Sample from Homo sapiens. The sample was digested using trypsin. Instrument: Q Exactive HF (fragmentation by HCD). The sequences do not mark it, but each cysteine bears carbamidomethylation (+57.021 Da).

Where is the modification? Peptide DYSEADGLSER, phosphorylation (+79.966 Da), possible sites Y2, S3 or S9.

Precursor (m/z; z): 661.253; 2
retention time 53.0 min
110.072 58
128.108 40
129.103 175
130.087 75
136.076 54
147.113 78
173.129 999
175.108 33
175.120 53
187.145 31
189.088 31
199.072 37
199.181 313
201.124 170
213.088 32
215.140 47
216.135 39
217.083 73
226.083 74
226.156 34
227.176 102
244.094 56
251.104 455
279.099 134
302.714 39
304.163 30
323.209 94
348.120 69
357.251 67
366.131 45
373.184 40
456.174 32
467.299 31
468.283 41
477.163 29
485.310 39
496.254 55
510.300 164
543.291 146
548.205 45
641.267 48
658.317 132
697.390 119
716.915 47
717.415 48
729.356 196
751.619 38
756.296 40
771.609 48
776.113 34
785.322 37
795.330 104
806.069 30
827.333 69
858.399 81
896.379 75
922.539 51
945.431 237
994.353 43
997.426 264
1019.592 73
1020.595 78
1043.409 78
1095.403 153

Modification at S9 explains b3+ at 366.131, y5+ at 641.267 and y7+ at 827.333; modification at S3 does not. b2+ at 279.099, y7+ at 827.333 and y9+ at 1043.409: consistent with S9, not with Y2. The location is S9: DYSEADGLS(ph)ER.

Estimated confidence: 99%
Ions assigned: 251.10 = a2+, 945.43 = y9-H3PO4+, 729.36 = y7-H3PO4+, 543.29 = y5-H3PO4+, 279.10 = b2+, 658.32 = y6-H3PO4+, 858.40 = y8-H3PO4+, 1043.41 = y9+, 827.33 = y7+, 348.12 = b3-H2O+, 244.09 = int. ADG, 136.08 = immonium Y, 175.12 = y1+, 641.27 = y5+, 548.21 = b5-H2O+, 366.13 = b3+, 373.18 = y3-H3PO4+, 756.30 = y6+, 304.16 = y2+, 477.16 = b4-H2O+